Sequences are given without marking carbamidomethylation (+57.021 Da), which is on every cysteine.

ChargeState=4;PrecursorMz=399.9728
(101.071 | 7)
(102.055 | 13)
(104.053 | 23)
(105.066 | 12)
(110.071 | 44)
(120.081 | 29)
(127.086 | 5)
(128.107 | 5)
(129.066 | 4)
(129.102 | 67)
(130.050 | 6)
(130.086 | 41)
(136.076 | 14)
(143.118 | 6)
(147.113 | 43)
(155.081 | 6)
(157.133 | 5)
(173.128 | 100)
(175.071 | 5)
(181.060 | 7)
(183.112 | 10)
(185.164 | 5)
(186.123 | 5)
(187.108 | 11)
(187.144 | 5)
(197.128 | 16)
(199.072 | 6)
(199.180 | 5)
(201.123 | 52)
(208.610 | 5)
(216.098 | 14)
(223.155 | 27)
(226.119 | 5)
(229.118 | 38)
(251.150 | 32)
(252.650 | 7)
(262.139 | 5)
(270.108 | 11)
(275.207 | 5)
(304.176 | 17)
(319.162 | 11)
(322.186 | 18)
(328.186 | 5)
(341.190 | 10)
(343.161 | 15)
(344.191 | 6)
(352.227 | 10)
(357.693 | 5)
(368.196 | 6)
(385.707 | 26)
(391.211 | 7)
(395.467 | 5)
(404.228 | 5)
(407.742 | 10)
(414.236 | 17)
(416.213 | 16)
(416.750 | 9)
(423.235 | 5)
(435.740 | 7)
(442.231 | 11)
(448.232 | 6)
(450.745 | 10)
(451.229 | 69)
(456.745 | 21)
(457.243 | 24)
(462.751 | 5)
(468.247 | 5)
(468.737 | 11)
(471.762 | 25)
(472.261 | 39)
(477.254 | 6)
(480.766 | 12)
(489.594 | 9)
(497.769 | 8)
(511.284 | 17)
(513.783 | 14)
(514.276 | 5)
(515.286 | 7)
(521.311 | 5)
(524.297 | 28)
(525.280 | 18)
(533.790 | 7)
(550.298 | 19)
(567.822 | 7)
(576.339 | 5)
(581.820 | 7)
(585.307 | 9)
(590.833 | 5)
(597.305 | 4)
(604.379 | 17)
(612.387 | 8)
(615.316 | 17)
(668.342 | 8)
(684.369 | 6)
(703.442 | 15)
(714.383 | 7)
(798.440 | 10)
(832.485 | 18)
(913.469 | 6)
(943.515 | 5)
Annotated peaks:
y1: 147.113
y5: 604.379
y6: 703.442
y6^2: 352.227
y7: 832.485
y7^2: 416.750
y9^2: 524.297
b2: 251.150
b3: 322.186
b4: 451.229
b4^2: 226.119
b5: 550.298
y1-H2O: 129.102
y1-NH3: 130.086
y7-H2O^2: 407.742
y8-NH3: 943.515
y8-NH3^2: 472.261
y9-H2O^2: 515.286
b3-H2O: 304.176
a2: 223.155
a4: 423.235
precursor-H2O^4: 395.467
imm(Q): 101.071
imm(E): 102.055
imm(H): 110.071
Rank 1: HIAEVSQEVTRSLK, near certain
Elemental formula: C68H117N21O23 | Mass error: -0.6 ppm | Intensity explained: 39% | Backbone bonds with an ion: 8 of 13 | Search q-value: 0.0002 | From protein: Syntaxin-binding protein 1 (STXBP1, P61764) | Residues: 295-308 | Neutral mass: 1595.862 Da | Order taken from the database: H1-I2, S6-Q7, T10-L13

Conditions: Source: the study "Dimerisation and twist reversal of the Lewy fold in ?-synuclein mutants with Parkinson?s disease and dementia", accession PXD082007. The sample under study is from Homo sapiens. Experimental condition: material: brain; extract: sarkosyl-insoluble fraction; method: label-free LC-MS/MS, Q Exactive Plus. The proteins underwent trypsin digestion. The data were collected using HCD fragmentation.